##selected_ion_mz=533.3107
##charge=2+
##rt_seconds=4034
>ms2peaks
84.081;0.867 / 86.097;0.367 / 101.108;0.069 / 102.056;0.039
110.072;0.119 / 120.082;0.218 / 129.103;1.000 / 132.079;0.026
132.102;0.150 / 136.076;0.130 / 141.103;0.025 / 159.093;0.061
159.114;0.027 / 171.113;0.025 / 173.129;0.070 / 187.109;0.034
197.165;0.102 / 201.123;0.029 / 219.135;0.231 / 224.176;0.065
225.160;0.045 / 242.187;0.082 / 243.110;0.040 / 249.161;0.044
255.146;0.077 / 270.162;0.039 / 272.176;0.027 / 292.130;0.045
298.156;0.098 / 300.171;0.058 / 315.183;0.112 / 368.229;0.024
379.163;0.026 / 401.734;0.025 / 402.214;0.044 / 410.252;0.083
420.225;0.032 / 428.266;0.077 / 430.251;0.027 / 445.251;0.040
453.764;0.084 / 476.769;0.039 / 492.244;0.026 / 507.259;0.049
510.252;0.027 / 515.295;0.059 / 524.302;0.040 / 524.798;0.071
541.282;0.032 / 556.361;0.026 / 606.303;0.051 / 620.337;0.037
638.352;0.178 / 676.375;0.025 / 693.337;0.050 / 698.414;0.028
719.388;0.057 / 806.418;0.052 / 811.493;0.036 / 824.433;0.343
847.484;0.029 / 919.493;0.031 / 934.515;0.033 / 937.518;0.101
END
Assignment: KLWKSGFSL (prob. 99%)
Mods: none
Elemental formula: C52H80N12O12
Theoretical neutral mass: 1064.6019 Da
Bond coverage: 6 of 8
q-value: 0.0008
Measured neutral mass: 1064.607 Da
Peaks accounted for: 84.081 = imm. K-NH3, 86.097 = imm. L/I, 824.433 = y7, 219.135 = y2, 120.082 = imm. F, 638.352 = y6, 132.102 = y1, 937.518 = y8, 410.252 = b3-H2O, 242.187 = b2, 428.266 = b3, 524.798 = parent-NH3 2+, 101.108 = a1, 224.176 = b2-H2O, 159.093 = imm. W, 515.295 = internal LWKS, 806.418 = y7-H2O, 225.160 = b2-NH3, 292.130 = internal SGF, 402.214 = internal WKS, 524.302 = parent-H2O 2+, 620.337 = y6-H2O, 934.515 = b8, 420.225 = internal KSGF, 201.123 = y2-H2O, 847.484 = b7, 510.252 = y5, 379.163 = internal SGFS, 492.244 = y5-H2O, 556.361 = b4

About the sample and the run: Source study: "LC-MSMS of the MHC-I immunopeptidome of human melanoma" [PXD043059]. In terms of species, the sample is from Homo sapiens. The sample: extract: MHC class I immunoprecipitated peptides. No protease step here; the peptides were measured undigested. MS/MS acquired on orbitrap.